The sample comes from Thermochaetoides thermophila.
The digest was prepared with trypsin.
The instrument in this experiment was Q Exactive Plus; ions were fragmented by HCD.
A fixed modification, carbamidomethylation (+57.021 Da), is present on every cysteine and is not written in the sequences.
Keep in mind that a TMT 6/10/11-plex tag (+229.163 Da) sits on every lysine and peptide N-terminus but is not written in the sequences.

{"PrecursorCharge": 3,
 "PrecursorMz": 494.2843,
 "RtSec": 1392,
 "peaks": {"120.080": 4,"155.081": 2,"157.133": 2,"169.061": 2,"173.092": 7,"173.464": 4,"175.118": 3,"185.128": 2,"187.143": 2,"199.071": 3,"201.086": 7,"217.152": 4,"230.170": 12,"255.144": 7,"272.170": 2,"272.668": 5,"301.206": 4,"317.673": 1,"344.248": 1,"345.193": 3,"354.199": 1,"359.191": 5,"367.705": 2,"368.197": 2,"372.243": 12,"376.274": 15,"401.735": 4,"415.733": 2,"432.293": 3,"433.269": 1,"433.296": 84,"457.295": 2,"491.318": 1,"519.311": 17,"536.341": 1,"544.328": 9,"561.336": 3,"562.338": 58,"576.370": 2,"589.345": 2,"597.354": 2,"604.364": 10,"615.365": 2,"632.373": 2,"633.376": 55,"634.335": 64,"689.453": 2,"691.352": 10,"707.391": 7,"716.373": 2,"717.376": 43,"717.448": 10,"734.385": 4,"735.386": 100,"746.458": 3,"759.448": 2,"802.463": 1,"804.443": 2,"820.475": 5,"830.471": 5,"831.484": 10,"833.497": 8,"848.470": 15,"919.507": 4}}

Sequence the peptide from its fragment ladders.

The precursor's neutral mass is 1479.831 Da, given m/z 494.2843 and charge 3+.

In the y series, reading runs from the C-terminus and begins at water plus a proton (19.018):
y1 376.274: +357.256 = K(+229.16)
y2 433.296: +57.022 = G
y3 562.338: +129.042 = E
y4 633.376: +71.038 = A
y5 746.458: +113.082 = L/I
What remains between the final y ion and the whole peptide (MH+)? 734.38 = a gap, left open

Stepping through the b ions from the N-terminus, beginning from a proton (1.007):
b1 301.206: +300.199 = A with the terminal +229.16
b2 372.243: +71.037 = A
b3 519.311: +147.068 = F
b4 634.335: +115.024 = D
b5 735.386: +101.051 = T
b6 848.470: +113.084 = L/I
b7 919.507: +71.037 = A
Step from the final b ion to the whole peptide (MH+ - H2O): 543.32 = possibly K(+229.16) + W

The peptide AAFDTLAEGK is the match, with a theoretical mass of 1479.834 Da. Note that the steps do not separate L from I.

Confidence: near certain
Assignments: 376.274 y1, 433.296 y2, 217.152 y2++, 562.338 y3, 633.376 y4, 746.458 y5, 301.206 b1, 372.243 b2, 519.311 b3, 634.335 b4, 735.386 b5, 848.470 b6, 919.507 b7, 544.328 y3-H2O, 272.668 y3-H2O++, 615.365 y4-H2O, 717.376 b5-H2O, 344.248 a2, 491.318 a3, 707.391 a5, 820.475 a6, 157.133 internal LA-CO, 173.092 internal AE-CO, 185.128 internal LA, 201.086 internal AE, 120.080 imm F, 230.170 whole tag
Probably mixed in: GIGFLPR, 2+, precursor 494.81. Ions: 175.118 y1, 272.170 y2, 457.295 b3, 589.345 y5, 604.364 b4, 717.448 b5